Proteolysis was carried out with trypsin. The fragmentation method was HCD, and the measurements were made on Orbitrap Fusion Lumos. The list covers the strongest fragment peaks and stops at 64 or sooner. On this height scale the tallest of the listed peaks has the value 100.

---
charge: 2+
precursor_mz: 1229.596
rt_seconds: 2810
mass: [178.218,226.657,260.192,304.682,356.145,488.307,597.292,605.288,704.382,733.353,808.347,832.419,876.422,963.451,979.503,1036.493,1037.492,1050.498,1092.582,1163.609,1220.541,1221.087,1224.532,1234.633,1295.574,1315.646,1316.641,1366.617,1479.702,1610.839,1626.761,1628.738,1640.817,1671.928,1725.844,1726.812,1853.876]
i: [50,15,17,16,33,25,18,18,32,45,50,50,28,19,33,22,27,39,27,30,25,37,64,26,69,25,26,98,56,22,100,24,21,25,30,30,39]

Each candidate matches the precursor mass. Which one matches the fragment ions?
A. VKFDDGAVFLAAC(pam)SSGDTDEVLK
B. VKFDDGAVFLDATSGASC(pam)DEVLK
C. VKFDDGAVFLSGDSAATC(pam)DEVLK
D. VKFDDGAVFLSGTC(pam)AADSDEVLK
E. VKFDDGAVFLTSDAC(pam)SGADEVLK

Candidate A.

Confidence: 0.90
Peak annotations: 260.19 = y2 +LK, 488.31 = y4 +EV, 704.38 = y6 +TD, 876.42 = y8 +GD, 963.45 = y9 +S, 1050.50 = y10 +S, 1224.53 = y11 +C(pam), 1295.57 = y12 +A, 1366.62 = y13 +A, 1479.70 = y14 +L, 1626.76 = y15 +F, 1725.84 = y16 +V, 1853.88 = y18 +GA, 605.29 = b5, 733.35 = b7 +GA, 832.42 = b8 +V, 979.50 = b9 +F, 1092.58 = b10 +L, 1163.61 = b11 +A, 1234.63 = b12 +A, 1221.09 = precursor-NH3(2+)